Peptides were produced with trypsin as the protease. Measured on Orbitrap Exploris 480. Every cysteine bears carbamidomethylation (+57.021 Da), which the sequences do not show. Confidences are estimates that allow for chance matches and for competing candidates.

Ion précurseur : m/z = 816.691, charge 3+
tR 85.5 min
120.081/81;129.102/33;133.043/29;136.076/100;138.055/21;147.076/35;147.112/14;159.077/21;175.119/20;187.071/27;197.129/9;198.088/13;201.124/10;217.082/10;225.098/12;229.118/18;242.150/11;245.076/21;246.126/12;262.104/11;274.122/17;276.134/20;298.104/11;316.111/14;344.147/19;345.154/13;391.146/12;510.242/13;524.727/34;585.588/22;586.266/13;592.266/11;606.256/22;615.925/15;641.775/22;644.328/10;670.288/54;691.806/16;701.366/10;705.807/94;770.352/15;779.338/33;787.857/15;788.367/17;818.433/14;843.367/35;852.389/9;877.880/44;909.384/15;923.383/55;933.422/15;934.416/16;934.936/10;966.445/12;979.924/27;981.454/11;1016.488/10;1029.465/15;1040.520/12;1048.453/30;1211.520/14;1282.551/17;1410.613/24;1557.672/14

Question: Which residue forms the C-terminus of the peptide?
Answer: G = glycine.

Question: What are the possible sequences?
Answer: {"SHREPYYDYAGAFQCLVEDAG": "confident, 99%"}

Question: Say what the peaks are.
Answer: 136.076 imm. Y, 705.807 b12^2+, 120.081 imm. F, 923.383 b15^2+, 670.288 b11^2+, 843.367 b14^2+, 147.076 y2, 524.727 b8^2+, 779.338 b13^2+, 1048.453 b8, 133.043 imm. C(cam), 187.071 internal-DA, 979.924 b16^2+, 1410.613 b12, 641.775 b10^2+, 606.256 b9^2+, 245.076 internal-ED, 159.077 internal-DA-CO, 276.134 internal-FQ, 344.147 internal-VED, 229.118 internal-VE, 274.122 internal-CL, 1282.551 b10, 1029.465 b17^2+, 770.352 b6, 933.422 b7, 316.111 internal-EDA, 1557.672 b13, 1211.520 b9, 510.242 b4, 246.126 internal-CL-CO, 225.098 b2, 391.146 y4, 262.104 y3, 298.104 internal-EDA-H2O, 217.082 internal-ED-CO, 201.124 internal-VE-CO

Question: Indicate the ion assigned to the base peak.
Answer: The ion imm. Y gives the peak at m/z 136.076; it corresponds to the immonium ion of tyrosine.

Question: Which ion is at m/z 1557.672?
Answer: What appears at m/z 1557.672 is b13, namely the first 13 residues (SHREPYYDYAGAF), charge 1+.

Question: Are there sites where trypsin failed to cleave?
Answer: The missed-cleavage count is 1, with no cut after R3.